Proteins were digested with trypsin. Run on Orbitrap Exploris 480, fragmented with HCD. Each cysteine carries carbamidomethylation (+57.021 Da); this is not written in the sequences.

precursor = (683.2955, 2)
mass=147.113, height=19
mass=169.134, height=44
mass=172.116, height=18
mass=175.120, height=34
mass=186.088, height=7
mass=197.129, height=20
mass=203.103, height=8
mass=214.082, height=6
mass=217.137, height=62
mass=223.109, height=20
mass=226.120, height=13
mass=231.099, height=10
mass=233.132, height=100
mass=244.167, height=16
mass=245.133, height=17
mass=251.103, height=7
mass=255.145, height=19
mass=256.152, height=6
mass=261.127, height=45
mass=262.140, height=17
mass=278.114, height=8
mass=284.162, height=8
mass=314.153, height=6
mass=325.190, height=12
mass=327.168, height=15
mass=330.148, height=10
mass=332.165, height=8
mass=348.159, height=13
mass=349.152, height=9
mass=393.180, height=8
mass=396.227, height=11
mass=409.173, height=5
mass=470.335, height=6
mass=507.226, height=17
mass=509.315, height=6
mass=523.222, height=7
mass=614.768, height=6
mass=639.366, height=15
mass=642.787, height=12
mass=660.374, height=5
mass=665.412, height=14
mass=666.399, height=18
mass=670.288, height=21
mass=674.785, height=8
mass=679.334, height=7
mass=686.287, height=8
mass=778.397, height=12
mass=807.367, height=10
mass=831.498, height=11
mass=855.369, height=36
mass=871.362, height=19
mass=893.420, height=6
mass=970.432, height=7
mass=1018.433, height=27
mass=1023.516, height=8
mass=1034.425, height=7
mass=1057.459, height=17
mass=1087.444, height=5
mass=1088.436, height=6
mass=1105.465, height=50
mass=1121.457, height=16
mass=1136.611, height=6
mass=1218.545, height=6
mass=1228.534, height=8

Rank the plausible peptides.
* M(+15.99)LSYGQYNMDK (prob. 99%)

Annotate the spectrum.
a2 = 233.132; y9 = 1105.465; b2 = 261.127; y7 = 855.369; y8 = 1018.433; y5 = 670.288; b2-CH4SO = 197.129; y1 = 147.113; y4 = 507.226; y2 = 262.140; b3 = 348.159; b3-H2O = 330.148; internal YGQ = 349.152; p-NH3^2 = 674.785; y3 = 393.180; b3-CH4SO = 284.162; y10 = 1218.545; y9-NH3 = 1088.436; y9-H2O = 1087.444